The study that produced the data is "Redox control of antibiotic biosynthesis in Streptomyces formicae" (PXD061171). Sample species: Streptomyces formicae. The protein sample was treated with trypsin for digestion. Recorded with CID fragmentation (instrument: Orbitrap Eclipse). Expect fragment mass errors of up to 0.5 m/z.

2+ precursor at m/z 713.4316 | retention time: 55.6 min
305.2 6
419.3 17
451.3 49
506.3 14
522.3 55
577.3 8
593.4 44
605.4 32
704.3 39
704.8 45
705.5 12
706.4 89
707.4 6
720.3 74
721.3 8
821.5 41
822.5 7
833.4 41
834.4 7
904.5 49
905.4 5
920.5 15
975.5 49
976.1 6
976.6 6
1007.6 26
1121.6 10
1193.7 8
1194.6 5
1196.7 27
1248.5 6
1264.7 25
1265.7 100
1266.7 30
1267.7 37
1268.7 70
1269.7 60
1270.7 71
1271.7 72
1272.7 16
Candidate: (+304.21)-NSVDLAAK(+304.21) 99%
Modified residues: a TMTpro tag on the N-terminus and a TMTpro tag on K8
Calculated mass: 1424.8484 Da
Mass error: +0.2 ppm
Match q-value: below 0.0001
Protein match: Branched-chain amino acid ABC transporter, amino acid-binding protein (KY5_1964, A0A291Q5U5)
Protein's organism: Streptomyces formicae
Precursor neutral mass: 1424.849 Da
Annotation:
mz,ion
419.3,b1
451.3,y1
506.3,b2
522.3,y2
577.3,a3
593.4,y3
605.4,b3
704.8,parent-H2O(2+)
706.4,y4
707.4,y4+i
720.3,b4
721.3,b4+i
821.5,y5
822.5,y5+i
833.4,b5
834.4,b5+i
904.5,b6
905.4,b6+i
920.5,y6
975.5,b7
1007.6,y7